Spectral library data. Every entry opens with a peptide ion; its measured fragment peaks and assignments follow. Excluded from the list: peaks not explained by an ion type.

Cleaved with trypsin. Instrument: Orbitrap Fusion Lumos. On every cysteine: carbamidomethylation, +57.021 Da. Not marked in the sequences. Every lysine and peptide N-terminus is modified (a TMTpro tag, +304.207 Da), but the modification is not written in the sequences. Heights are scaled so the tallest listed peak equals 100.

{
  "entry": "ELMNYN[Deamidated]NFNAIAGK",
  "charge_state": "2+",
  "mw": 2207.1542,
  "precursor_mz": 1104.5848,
  "mz": [579.378, 508.339, 434.257, 792.425, 955.487, 547.340, 1070.514, 692.461, 678.380, 451.321, 1138.654, 1253.675, 1516.693, 1184.547, 1096.073, 305.214, 406.261, 927.491],
  "rel": [100, 72, 59, 55, 50, 41, 38, 35, 33, 31, 27, 27, 26, 25, 24, 23, 22, 21],
  "annotation": ["y3", "y2", "b1", "b4", "b5", "b2", "b6", "y4", "b3", "y1", "y8", "y9", "b10", "b7", "parent-17^2", "whole tag", "a1", "a5"]
}
Estimated probability: 0.99

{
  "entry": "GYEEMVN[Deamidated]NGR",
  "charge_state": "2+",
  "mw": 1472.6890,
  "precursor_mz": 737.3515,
  "mz": [346.183, 783.384, 1128.516, 914.428, 691.319, 654.341, 175.119, 728.348, 1112.464, 305.215, 1013.494],
  "rel": [100, 24, 19, 14, 13, 12, 11, 8, 7, 6, 6],
  "annotation": ["y3", "b4", "b7", "b5", "y6", "b3", "y1", "parent-18^2", "y9", "whole tag", "b6"]
}
Estimated probability: 0.99

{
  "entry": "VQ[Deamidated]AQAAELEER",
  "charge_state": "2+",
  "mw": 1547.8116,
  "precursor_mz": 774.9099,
  "mz": [304.161, 1145.543, 404.282, 546.286, 1016.501, 803.457, 1003.534, 604.362, 732.417, 305.214, 376.287, 817.406, 533.322, 1245.660, 314.171, 874.495, 1116.615, 372.175, 329.144],
  "rel": [100, 95, 78, 73, 60, 39, 38, 37, 36, 36, 33, 32, 32, 27, 27, 24, 20, 18, 18],
  "annotation": ["y2", "y10", "b1", "y4", "y9", "b5", "b7", "b3", "b4", "whole tag", "a1", "y7", "b2", "b9", "int AEL", "b6", "b8", "int ELE", "int Q[Deamidated]AQ"]
}
Estimated probability: 0.99

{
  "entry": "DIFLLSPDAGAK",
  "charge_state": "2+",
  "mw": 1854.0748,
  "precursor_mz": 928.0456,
  "mz": [862.494, 420.241, 793.476, 680.392, 949.525, 650.415, 451.320, 906.561, 533.325, 579.377, 994.601, 993.598, 522.356, 505.331, 1062.617, 305.215, 652.400, 765.477, 1205.669, 878.567, 1175.699],
  "rel": [100, 93, 89, 85, 65, 61, 61, 59, 55, 44, 39, 35, 23, 19, 19, 19, 14, 11, 9, 8, 5],
  "annotation": ["y6", "b1", "b4", "b3", "y7", "y4", "y1", "b5", "b2", "y3", "b6 M+1", "b6", "y2", "a2", "y8", "whole tag", "a3", "a4", "b8", "a5", "y9"]
}
Estimated probability: 0.99